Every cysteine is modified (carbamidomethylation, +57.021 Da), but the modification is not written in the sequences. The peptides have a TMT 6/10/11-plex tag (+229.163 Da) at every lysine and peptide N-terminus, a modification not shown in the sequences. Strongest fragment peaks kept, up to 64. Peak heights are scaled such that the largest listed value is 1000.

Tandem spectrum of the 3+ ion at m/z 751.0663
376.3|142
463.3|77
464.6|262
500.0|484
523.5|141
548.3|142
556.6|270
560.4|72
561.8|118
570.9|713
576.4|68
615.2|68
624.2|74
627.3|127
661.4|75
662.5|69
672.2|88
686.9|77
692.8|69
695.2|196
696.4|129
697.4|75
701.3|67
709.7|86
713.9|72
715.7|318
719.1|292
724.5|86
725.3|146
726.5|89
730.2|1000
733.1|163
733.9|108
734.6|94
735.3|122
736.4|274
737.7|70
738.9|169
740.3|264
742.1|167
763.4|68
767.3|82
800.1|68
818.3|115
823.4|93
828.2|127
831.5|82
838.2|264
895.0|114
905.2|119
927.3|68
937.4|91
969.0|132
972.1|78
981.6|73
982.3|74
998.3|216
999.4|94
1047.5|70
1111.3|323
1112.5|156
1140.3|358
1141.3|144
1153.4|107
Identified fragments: 500.0 is y6-H2O or b8^2; 570.9 is y14^2; 615.2 is y7; 624.2 is b4-H2O; 627.3 is y15^2; 672.2 is y8; 800.1 is y10; 828.2 is b6; 927.3 is b7; 972.1 is y12; 998.3 is b8; 999.4 is b8 13C; 1111.3 is b9; 1112.5 is b9 13C; 1140.3 is y14; 1141.3 is y14 13C
First choice: LLGEEGVALPAN(deam)GAGGPGGASAR
Probability: 0.55
Alternative assignments: something else 0.45

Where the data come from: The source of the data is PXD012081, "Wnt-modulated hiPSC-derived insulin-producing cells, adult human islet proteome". Taxonomy: Homo sapiens. Experimental condition: run type: fraction series; material: hiPSC-derived pancreatic endocrine cells and adult pancreatic islets (mixed in TMT pool); extract: basic pH reversed-phase peptide fraction. The protein sample was treated with trypsin for digestion. Fragmentation was carried out by CID, with Orbitrap Fusion as the instrument. MS2 resolution: low (0.5 m/z tolerance).